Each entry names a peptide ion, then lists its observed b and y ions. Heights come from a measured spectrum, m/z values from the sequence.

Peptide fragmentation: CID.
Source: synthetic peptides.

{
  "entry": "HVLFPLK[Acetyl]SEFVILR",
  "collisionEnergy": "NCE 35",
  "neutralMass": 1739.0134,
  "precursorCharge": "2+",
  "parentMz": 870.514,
  "mz_values": [288.203,350.219,401.287,497.287,500.355,622.374,647.424,695.908,707.424,776.466,801.984,863.499,877.529,964.561,1033.604,1093.604,1146.688,1240.672,1243.741,1339.741,1390.809,1452.825,1503.893,1565.909,1602.962],
  "intensity_values": [1,10,3,24,2,14,5,5,3,3,2,11,3,1,6,2,3,1,100,3,37,2,51,2,2],
  "ann": ["y2+","b3+","y3+","b4+","y4+","y10++","y5+","y11++","b6+","y6+","y13++","y7+","b7+","b8+","y8+","b9+","y9+","b10+","y10+","b11+","y11+","b12+","y12+","b13+","y13+"]
}

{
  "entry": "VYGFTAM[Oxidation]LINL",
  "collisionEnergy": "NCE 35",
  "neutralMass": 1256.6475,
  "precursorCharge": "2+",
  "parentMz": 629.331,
  "mz_values": [246.145,263.139,320.160,359.229,467.229,472.313,568.277,619.348,639.314,690.385,786.349,791.433,899.433,938.502,995.523,1012.517,1126.560],
  "intensity_values": [22,2,2,7,8,16,12,25,6,7,23,13,17,1,6,100,19],
  "ann": ["y2+","b2+","b3+","y3+","b4+","y4+","b5+","y5+","b6+","y6+","b7+","y7+","b8+","y8+","y9+","b9+","b10+"]
}

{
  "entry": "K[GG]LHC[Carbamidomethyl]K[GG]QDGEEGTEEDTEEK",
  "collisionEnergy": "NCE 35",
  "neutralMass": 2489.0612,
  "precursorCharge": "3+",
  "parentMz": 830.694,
  "mz_values": [276.155,356.229,405.198,448.232,493.288,506.246,512.261,519.217,569.775,583.738,598.285,621.273,662.807,676.770,727.328,734.284,750.315,755.839,798.313,806.363,870.884,879.358,895.457,919.382,935.405,980.405,992.919,999.397,1023.515,1037.427,1043.443,1067.927,1107.964,1124.469,1138.542,1166.469,1172.485,1195.564,1295.512,1324.606,1352.534,1467.561,1595.619,1611.718],
  "intensity_values": [5,26,4,4,14,31,26,2,35,3,32,23,76,7,96,3,46,24,28,67,25,32,12,5,14,30,43,11,16,100,12,71,50,5,11,57,16,3,6,5,26,9,3,2],
  "ann": ["y2+","b2+","y3+","b5++","b3+","y4+","b6++","y9++","b7++","y10++","b8++","y5+","b9++","y12++","b10++","y13++","y6+","b11++","y14++","b12++","b13++","y7+","b5+","y15++","b14++","y8+","b15++","y16++","b6+","y9+","b16++","y17++","b17++","y18++","b7+","y10+","b18++","b8+","y11+","b9+","y12+","y13+","y14+","b12+"]
}

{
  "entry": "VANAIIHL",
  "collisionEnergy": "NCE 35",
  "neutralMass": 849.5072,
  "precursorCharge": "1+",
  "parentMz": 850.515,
  "mz_values": [269.161,285.156,356.193,382.245,469.277,495.329,566.366,582.361,680.409,719.420,751.446],
  "intensity_values": [19,4,9,22,29,6,11,25,5,100,2],
  "ann": ["y2+","b3+","b4+","y3+","b5+","y4+","y5+","b6+","y6+","b7+","y7+"]
}

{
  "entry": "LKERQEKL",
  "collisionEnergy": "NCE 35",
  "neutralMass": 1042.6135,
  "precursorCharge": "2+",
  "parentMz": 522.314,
  "mz_values": [242.186,260.197,371.229,392.719,401.725,456.767,465.772,527.330,655.389,673.399,784.431,802.442,930.537],
  "intensity_values": [5,5,6,3,2,100,45,1,3,7,18,18,1],
  "ann": ["b2+","y2+","b3+","b6++","y6++","b7++","y7++","b4+","b5+","y5+","b6+","y6+","y7+"]
}

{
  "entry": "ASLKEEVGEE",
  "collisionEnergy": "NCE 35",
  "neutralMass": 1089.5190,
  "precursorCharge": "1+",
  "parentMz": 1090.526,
  "mz_values": [400.255,529.298,658.341,691.278,757.409,814.430,819.373,932.457,943.473,1019.489],
  "intensity_values": [2,13,22,3,67,21,12,7,100,3],
  "ann": ["b4+","b5+","b6+","y6+","b7+","b8+","y7+","y8+","b9+","y9+"]
}

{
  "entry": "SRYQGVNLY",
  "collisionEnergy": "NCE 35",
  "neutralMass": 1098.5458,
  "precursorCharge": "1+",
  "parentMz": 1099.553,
  "mz_values": [407.204,535.262,592.284,691.352,693.357,805.395,856.420,918.479,1012.521],
  "intensity_values": [15,18,15,18,9,100,18,97,15],
  "ann": ["b3+","b4+","b5+","b6+","y6+","b7+","y7+","b8+","y8+"]
}

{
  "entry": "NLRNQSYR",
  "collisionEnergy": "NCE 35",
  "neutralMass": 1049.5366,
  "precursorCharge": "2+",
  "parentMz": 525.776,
  "mz_values": [175.119,228.134,249.643,277.140,334.162,338.182,357.188,384.235,412.212,425.214,438.720,468.754,498.278,553.273,626.337,667.316,713.369,823.417,876.432,936.501],
  "intensity_values": [37,13,4,4,4,23,7,25,23,25,5,25,32,20,24,100,40,20,80,3],
  "ann": ["y1+","b2+","b4++","y4++","y5++","y2+","b6++","b3+","y6++","y3+","b7++","y7++","b4+","y4+","b5+","y5+","b6+","y6+","b7+","y7+"]
}

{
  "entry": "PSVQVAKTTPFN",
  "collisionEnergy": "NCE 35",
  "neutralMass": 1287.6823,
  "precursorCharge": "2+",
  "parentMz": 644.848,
  "mz_values": [185.092,280.129,284.160,377.182,412.219,456.761,478.230,503.272,505.287,511.287,552.806,579.277,582.325,596.322,707.372,710.420,778.409,811.467,877.478,912.515,1005.536,1009.568,1104.605,1156.636,1191.637],
  "intensity_values": [1,4,8,73,27,3,16,3,4,55,4,29,33,9,35,18,100,9,62,98,27,2,14,10,5],
  "ann": ["b2+","y2+","b3+","y3+","b4+","b9++","y4+","y9++","b10++","b5+","y10++","y5+","b6+","y11++","y6+","b7+","y7+","b8+","y8+","b9+","y9+","b10+","y10+","b11+","y11+"]
}